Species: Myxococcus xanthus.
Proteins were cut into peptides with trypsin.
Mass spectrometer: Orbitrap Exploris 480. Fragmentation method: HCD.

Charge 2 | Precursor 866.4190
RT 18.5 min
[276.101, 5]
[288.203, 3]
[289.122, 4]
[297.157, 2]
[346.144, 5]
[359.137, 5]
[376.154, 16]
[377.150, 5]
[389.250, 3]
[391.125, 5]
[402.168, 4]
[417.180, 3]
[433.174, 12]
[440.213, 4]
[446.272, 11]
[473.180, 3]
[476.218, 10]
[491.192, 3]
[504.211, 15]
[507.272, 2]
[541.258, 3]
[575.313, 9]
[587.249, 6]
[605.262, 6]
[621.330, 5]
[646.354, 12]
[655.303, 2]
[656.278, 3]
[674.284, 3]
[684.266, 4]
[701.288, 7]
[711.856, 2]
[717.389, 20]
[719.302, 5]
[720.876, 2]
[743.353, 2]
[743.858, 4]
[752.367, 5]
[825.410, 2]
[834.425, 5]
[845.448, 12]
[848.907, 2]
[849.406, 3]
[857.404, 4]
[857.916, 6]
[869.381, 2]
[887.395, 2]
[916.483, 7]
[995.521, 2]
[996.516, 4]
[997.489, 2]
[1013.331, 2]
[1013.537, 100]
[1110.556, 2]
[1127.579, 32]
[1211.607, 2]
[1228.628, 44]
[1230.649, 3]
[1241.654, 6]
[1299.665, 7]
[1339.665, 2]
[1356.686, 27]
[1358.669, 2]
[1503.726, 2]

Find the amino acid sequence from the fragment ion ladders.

The neutral mass is 1730.823 Da for the 2+ precursor at m/z 866.4190.

y series | from C-terminus | start H2O + H+ (19.018):
y2 288.203: +269.185 = a gap, perhaps L/I + R
y3 389.250: +101.047 = T
y4 446.272: +57.022 = G
y5 575.313: +129.041 = E
y6 646.354: +71.041 = A
y7 717.389: +71.035 = A
y8 845.448: +128.059 = Q
y9 916.483: +71.035 = A
y10 1013.537: +97.054 = P
y11 1127.579: +114.042 = N
y12 1228.628: +101.049 = T
y13 1299.665: +71.037 = A
y14 1356.686: +57.021 = G
y15 1503.726: +147.040 = M(+15.99)
Whole peptide (MH+) minus the last y ion: 228.10 = a gap, perhaps D + L/I, or E + V, or M + P, or N + N

Start at 1.007 (a proton) and follow the b series from the N-terminus:
b? 376.154: +375.147 = a stretch that the mass alone does not identify
b? 433.174: +57.020 = G
b? 504.211: +71.037 = A
b? 605.262: +101.051 = T
b? 719.302: +114.040 = N
b? 887.395: +168.093 = a gap, perhaps A + P

Combined: [228.10 Da]M[Oxidation]GATNPAQAAEGT[269.185 Da]. These steps give only the mass of each gap.

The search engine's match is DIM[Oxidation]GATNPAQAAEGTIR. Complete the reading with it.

228.10: DI, 228.111 by calculation
269.185: IR, 269.185 by calculation
Total: 1730.826 Da calculated, 1730.823 Da from the precursor.

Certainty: near certain, 99%
Fragment matches:
288.20 y(2)
389.25 y(3)
446.27 y(4)
575.31 y(5)
646.35 y(6)
717.39 y(7)
845.45 y(8)
916.48 y(9)
1013.54 y(10)
507.27 y(10)^2
1127.58 y(11)
1228.63 y(12)
1299.67 y(13)
1356.69 y(14)
1503.73 y(15)
752.37 y(15)^2
376.15 b(3)
433.17 b(4)
504.21 b(5)
605.26 b(6)
719.30 b(7)
887.40 b(9)
995.52 y(10)-18
996.52 y(10)-17
1110.56 y(11)-17
1211.61 y(12)-17
1339.67 y(14)-17
743.35 y(15)-18^2
743.86 y(15)-17^2
440.21 b(5)-64
541.26 b(6)-64
587.25 b(6)-18
655.30 b(7)-64
701.29 b(7)-18
869.38 b(9)-18
476.22 a(5)
834.43 precursor-64^2
276.10 internal-M[Oxidation]GA
297.16 internal-PAQ
377.15 internal-M[Oxidation]GAT